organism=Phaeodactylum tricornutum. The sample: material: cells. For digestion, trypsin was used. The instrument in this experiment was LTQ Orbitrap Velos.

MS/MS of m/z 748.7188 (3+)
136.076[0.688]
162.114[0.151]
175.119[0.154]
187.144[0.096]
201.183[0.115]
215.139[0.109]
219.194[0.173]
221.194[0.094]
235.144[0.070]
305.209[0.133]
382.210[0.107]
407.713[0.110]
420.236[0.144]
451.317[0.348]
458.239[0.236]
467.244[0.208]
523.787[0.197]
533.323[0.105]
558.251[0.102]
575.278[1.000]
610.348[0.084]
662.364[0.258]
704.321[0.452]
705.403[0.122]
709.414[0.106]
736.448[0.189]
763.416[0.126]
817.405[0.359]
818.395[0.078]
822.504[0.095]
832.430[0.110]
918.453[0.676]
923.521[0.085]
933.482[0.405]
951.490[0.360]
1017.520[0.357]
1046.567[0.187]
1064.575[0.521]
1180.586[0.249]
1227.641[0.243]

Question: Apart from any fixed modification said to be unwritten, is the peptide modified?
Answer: Yes, the following: an iTRAQ 8-plex tag on the N-terminus.

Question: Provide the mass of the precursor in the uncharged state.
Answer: 2243.135 Da, where the mass equals 3 times (m/z − 1.00728).

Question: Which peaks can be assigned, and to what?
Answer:
175.119: y1 +R
575.278: y5
704.321: y6 +E
817.405: y7 +L
918.453: y8 +T
1017.520: y9 +V
1180.586: y10 +Y
420.236: b1 +[iTRAQ8plex]-D
533.323: b2 +L
662.364: b3 +E
763.416: b4 +T
951.490: b6 +ST
1064.575: b7 +L
1227.641: b8 +Y
558.251: y5-NH3
832.430: b5-H2O
933.482: b6-H2O
1046.567: b7-H2O
187.144: TL-CO internal
215.139: TL internal
136.076: immonium Y

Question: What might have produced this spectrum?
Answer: [iTRAQ8plex]-DLETSTLYVTLEPSSER
Chance of being right: 0.99
Alternative assignments: none

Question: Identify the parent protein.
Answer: CMP/dCMP-type deaminase domain-containing protein (PHATRDRAFT_46623, B7G1W7), residues 182 to 198.